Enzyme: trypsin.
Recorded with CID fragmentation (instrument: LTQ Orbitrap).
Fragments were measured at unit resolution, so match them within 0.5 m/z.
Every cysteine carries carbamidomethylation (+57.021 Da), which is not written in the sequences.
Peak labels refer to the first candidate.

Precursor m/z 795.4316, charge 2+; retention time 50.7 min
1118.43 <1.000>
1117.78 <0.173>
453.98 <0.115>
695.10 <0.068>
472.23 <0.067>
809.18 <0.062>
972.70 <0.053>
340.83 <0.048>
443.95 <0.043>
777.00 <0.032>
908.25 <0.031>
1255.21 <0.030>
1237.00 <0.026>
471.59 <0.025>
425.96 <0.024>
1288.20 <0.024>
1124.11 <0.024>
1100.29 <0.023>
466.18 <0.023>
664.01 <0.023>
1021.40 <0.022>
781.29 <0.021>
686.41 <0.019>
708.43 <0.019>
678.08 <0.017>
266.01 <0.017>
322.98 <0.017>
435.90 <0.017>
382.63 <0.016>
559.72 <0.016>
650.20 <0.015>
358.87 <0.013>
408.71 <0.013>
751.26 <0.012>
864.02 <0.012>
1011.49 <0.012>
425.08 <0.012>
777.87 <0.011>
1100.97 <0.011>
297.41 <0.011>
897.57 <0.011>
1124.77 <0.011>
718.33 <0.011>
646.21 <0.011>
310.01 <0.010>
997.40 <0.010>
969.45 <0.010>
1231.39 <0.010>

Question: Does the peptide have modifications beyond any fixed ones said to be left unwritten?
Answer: No modification to report.

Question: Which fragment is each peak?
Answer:
466.18: y4
809.18: y7 +TEL
908.25: y8 +V
1021.40: y9 +I
1118.43: y10 +P
695.10: y13^2 +TGL
472.23: b5
781.29: b8 +PIV
1100.29: y10-H2O
340.83: b4-H2O
453.98: b5-H2O
443.95: a5

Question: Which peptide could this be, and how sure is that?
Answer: EATGLPIVTELMSTK
Match confidence: high, 99%

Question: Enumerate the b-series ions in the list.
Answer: b5 and b8.

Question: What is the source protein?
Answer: 3-deoxy-D-arabinoheptulosonate-7-phosphate synthase (C8U37_10596, A0A2T5IN00), residues 155 to 169.

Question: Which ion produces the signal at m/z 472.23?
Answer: m/z 472.23 is b5: the first 5 residues (EATGL), charge 1+.